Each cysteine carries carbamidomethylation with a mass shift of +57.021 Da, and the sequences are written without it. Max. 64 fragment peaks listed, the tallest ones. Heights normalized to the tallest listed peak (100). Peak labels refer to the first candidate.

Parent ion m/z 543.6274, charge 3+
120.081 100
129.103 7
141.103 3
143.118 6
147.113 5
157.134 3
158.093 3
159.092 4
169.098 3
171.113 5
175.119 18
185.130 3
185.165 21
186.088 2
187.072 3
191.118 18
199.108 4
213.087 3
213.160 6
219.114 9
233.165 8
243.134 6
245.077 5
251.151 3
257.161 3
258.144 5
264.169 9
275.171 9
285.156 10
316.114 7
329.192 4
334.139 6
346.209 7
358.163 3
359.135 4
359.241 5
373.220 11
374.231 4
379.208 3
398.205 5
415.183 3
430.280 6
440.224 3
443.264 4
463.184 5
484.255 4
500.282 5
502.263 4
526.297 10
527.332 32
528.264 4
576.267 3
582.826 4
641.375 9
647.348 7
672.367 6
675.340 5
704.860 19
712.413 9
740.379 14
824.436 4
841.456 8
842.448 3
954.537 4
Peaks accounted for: Imm-F at 120.081, y5 at 527.332, a2 at 185.165, y1 at 175.119, AF-CO internal at 191.118, y5++ at 264.169, y7 at 712.413, AF internal at 219.114, y6 at 641.375, y8 at 841.456, EDA internal at 316.114, b2 at 213.160, y4 at 430.280, IE internal at 243.134, DAF internal at 334.139, ED internal at 245.077, y3 at 359.241, b6 at 675.340, EDAF internal at 463.184, y9 at 954.537, b5 at 528.264, IED internal at 358.163, DA internal at 187.072, PA internal at 169.098, AL-CO internal at 157.134, y1-NH3 at 158.093, PA-CO internal at 141.103, AL internal at 185.130, AN internal at 186.088
Sequences that fit:
#1 VIEDAFIEANPALAR - 99%
Chemical formula: C73H117N19O23
Monoisotopic mass: 1627.8570 Da
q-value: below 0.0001
Protein: Ribonuclease T2 (Pden_2259, A1B4A7)
Protein's organism: Paracoccus denitrificans
Neutral mass: 1627.860 Da

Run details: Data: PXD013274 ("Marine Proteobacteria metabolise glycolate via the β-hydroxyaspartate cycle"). This sample is of Paracoccus denitrificans PD1222 origin. Sample details: strain: PD1222; material: cells; time: mid-exponential phase; extract: SDS lysate, tryptic peptides (SP3). For digestion, trypsin was used. The instrument was Q Exactive.